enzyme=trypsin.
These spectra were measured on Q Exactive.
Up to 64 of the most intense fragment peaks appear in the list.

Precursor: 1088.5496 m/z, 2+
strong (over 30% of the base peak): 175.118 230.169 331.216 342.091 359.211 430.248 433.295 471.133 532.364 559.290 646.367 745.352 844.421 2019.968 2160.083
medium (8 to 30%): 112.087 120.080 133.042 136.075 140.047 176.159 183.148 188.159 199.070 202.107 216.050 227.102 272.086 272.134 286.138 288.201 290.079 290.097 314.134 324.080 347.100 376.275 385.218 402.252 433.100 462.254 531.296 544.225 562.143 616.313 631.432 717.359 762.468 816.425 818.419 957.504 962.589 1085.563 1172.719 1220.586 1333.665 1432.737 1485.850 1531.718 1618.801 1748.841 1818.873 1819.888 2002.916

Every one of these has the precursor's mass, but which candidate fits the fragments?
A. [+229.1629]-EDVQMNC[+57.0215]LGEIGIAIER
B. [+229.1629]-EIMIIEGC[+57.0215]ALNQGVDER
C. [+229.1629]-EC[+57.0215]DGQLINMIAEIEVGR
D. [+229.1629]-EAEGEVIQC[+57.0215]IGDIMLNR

D ([+229.1629]-EAEGEVIQC[+57.0215]IGDIMLNR).

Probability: 99%
Peak identities: 175.118: y1; 646.367: y5; 818.419: y7; 359.211: b1; 430.248: b2; 559.290: b3; 616.313: b4; 745.352: b5; 844.421: b6; 957.504: b7; 1085.563: b8; 272.134: y2-NH3; 385.218: y3-NH3; 331.216: a1; 531.296: a3; 717.359: a5; 816.425: a6; 286.138: internal GEV; 112.087: Imm-R-NH3; 133.042: Imm-C(cam); 230.169: intact tag